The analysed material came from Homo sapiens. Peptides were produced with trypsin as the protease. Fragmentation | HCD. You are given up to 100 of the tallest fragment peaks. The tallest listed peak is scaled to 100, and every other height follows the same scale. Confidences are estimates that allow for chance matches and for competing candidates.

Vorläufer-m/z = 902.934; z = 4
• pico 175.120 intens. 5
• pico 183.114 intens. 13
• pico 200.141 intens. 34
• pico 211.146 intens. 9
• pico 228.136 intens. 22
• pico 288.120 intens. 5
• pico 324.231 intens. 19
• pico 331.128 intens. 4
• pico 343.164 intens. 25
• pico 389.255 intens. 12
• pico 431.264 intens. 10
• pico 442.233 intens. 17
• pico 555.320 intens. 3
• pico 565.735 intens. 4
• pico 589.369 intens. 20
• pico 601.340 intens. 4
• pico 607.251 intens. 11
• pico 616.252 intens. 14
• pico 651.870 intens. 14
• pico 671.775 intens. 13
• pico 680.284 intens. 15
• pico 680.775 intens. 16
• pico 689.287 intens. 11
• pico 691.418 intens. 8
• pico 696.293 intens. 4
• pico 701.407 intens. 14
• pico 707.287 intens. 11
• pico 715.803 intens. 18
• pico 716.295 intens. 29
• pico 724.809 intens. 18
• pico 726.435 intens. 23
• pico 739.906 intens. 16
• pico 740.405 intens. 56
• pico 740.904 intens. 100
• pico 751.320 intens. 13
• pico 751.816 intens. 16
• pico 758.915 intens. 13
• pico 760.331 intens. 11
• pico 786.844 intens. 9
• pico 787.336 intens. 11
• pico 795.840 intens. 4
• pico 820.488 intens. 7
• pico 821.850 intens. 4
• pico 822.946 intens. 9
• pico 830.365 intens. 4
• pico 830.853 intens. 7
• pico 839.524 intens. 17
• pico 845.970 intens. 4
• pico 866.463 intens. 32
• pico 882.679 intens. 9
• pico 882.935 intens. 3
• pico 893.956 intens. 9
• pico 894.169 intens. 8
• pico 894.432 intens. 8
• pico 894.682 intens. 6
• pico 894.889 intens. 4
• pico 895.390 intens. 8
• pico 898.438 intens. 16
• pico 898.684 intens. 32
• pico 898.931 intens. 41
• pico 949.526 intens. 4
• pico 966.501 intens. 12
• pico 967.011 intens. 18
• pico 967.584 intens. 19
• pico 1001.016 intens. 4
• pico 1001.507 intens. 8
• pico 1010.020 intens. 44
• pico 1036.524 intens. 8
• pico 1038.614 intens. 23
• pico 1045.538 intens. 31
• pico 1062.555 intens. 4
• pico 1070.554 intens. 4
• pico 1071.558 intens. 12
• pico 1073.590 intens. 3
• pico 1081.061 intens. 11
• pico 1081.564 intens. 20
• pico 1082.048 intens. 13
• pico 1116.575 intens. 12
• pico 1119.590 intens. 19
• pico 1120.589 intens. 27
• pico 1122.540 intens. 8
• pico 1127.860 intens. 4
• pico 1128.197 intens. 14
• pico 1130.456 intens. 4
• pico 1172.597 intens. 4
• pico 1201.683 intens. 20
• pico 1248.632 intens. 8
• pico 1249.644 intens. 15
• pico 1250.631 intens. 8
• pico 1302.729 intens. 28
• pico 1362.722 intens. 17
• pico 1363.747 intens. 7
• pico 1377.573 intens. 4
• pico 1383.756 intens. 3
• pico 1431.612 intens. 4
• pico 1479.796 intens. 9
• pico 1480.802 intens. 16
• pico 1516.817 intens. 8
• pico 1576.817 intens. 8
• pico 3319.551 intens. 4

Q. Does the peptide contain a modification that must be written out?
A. Yep: oxidation on M8.

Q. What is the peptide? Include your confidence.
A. QVEEDRQM(+15.99)DTEAAASEASQDVTYAQLHSLTLR
Posterior probability: 99%

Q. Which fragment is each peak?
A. 175.120 y1, 389.255 y3, 589.369 y5, 726.435 y6, 839.524 y7, 967.584 y8, 1038.614 y9, 1201.683 y10, 601.340 y10 2+, 1302.729 y11, 651.870 y11 2+, 701.407 y12 2+, 1516.817 y13, 758.915 y13 2+, 822.946 y14 2+, 866.463 y15 2+, 966.501 y17 2+, 1010.020 y18 2+, 1045.538 y19 2+, 1081.061 y20 2+, 1116.575 y21 2+, 1127.860 y30 3+, 228.136 b2, 1377.573 b11, 689.287 b11 2+, 724.809 b12 2+, 760.331 b13 2+, 795.840 b14 2+, 1001.016 y18-H2O 2+, 1001.507 y18-NH3 2+, 1036.524 y19-H2O 2+, 1172.597 y22-NH3 2+, 1130.456 b9-NH3, 565.735 b9-NH3 2+, 616.252 b10-NH3 2+, 680.284 b11-H2O 2+, 680.775 b11-NH3 2+, 715.803 b12-H2O 2+, 716.295 b12-NH3 2+, 751.320 b13-H2O 2+, 751.816 b13-NH3 2+, 786.844 b14-H2O 2+, 787.336 b14-NH3 2+, 830.365 b15-H2O 2+, 830.853 b15-NH3 2+, 894.889 b16-H2O 2+, 200.141 a2, 898.438 parent-H2O 4+, 898.684 parent-NH3 4+, 288.120 internal ASE, 331.128 internal SQD, 343.164 internal QDV, 898.931 parent-NH3 4+ 13C, 967.011 y17 2+ 13C, 1081.564 y20 2+ 13C, 1128.197 y30 3+ 13C

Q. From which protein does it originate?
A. Leukocyte immunoglobulin-like receptor subfamily B member 3 (LILRB3, O75022), residues 573 to 604.

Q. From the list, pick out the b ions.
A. b2, b11, b12, b13 and b14.